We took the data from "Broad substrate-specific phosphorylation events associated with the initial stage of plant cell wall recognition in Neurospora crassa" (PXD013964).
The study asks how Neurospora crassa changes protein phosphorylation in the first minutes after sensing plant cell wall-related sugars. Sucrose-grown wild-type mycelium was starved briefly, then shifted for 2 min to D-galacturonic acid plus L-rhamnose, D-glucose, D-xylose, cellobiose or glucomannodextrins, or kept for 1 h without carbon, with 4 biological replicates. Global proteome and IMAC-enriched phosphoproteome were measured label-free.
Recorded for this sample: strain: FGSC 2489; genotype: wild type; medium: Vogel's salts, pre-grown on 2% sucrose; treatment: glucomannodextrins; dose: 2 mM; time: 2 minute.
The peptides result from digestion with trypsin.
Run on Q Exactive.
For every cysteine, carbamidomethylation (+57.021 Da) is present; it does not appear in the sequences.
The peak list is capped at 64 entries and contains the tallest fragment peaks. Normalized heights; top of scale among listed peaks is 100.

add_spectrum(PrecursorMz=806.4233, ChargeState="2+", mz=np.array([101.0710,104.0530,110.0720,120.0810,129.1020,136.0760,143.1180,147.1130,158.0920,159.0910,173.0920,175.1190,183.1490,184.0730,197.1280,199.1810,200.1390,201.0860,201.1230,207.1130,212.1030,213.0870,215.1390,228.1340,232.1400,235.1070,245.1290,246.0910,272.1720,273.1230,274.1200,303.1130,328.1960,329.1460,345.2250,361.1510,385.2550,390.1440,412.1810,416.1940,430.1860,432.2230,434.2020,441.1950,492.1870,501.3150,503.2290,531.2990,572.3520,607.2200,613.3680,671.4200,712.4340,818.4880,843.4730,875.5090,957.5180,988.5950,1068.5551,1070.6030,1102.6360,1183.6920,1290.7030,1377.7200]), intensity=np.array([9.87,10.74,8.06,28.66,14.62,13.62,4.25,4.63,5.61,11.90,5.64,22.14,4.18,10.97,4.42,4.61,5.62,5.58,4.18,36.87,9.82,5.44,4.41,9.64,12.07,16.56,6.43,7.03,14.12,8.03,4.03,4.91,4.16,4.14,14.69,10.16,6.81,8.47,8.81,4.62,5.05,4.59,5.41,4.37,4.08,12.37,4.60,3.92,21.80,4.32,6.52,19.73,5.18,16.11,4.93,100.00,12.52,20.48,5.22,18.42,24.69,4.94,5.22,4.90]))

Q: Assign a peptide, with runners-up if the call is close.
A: SFSGMNIGFVAGVIGR
Certainty: 99%

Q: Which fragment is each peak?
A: 104.0530 immonium M, 120.0810 immonium F, 158.0920 y(1)-NH3, 175.1190 y(1), 200.1390 int. NI-CO, 207.1130 a(2), 228.1340 int. NI, 232.1400 y(2), 235.1070 b(2), 246.0910 int. MN, 303.1130 int. GMN, 328.1960 y(3)-NH3, 345.2250 y(3), 361.1510 b(4)-H2O, 390.1440 int. SGMN, 416.1940 int. GMNI, 432.2230 int. NIGF, 492.1870 b(5)-H2O, 501.3150 y(5), 572.3520 y(6), 607.2200 b(6)-NH3, 671.4200 y(7), 818.4880 y(8), 875.5090 y(9), 988.5950 y(10), 1102.6360 y(11), 1290.7030 y(13), 1377.7200 y(14)

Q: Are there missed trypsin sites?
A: None.

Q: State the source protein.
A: V-type proton ATPase subunit a (vph-1, Q01290), residues 183 to 198.

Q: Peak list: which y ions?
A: y1, y2, y3, y5, y6, y7, y8, y9, y10, y11, y13 and y14.

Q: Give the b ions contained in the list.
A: b2.